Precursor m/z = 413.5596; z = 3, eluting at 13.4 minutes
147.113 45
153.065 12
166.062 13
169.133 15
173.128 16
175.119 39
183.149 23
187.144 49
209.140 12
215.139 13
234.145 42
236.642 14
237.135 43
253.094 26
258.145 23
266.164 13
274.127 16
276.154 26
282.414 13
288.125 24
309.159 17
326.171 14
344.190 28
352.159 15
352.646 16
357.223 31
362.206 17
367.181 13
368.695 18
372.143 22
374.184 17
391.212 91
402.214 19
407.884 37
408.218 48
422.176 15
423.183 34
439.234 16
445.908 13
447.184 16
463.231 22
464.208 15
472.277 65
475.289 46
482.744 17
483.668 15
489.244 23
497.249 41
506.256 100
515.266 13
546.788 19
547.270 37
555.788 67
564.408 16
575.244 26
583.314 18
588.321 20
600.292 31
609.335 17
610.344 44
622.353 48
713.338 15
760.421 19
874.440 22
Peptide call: KVHDHFLQSK (99%)
Molecular formula: C56H87N17O15
Monoisotopic mass: 1237.6568 Da
Share of listed intensity explained: 41%
Bonds covered: 8 of 9
Order taken from the database: D4-H5
Peak identities:
147.113 45 y_1
153.065 12 n/a
166.062 13 n/a
169.133 15 n/a
173.128 16 n/a
175.119 39 n/a
183.149 23 n/a
187.144 49 n/a
209.140 12 n/a
215.139 13 n/a
234.145 42 y_2
236.642 14 n/a
237.135 43 n/a
253.094 26 n/a
258.145 23 n/a
266.164 13 n/a
274.127 16 n/a
276.154 26 n/a
282.414 13 n/a
288.125 24 n/a
309.159 17 b_5^2
326.171 14 n/a
344.190 28 y_3-18
352.159 15 internal-VHD
352.646 16 n/a
357.223 31 n/a
362.206 17 y_3
367.181 13 n/a
368.695 18 n/a
372.143 22 n/a
374.184 17 b_6-17^2
391.212 91 n/a
402.214 19 n/a
407.884 37 precursor-17^3
408.218 48 precursor-17^3+i
422.176 15 n/a
423.183 34 n/a
439.234 16 b_7^2
445.908 13 n/a
447.184 16 n/a
463.231 22 b_4-17
464.208 15 n/a
472.277 65 n/a
475.289 46 y_4
482.744 17 n/a
483.668 15 n/a
489.244 23 n/a
497.249 41 y_8-18^2
506.256 100 y_8^2
515.266 13 n/a
546.788 19 b_9^2
547.270 37 y_9-17^2
555.788 67 y_9^2
564.408 16 n/a
575.244 26 n/a
583.314 18 n/a
588.321 20 n/a
600.292 31 b_5-17
609.335 17 n/a
610.344 44 n/a
622.353 48 y_5
713.338 15 n/a
760.421 19 n/a
874.440 22 y_7

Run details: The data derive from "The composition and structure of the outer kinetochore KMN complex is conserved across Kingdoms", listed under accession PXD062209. Origin (species): Arabidopsis thaliana. The sample: material: cell suspension culture; extract: GSrhino affinity purification, on-bead digest. The digesting enzyme was trypsin. What were the spectra measured on? Q Exactive.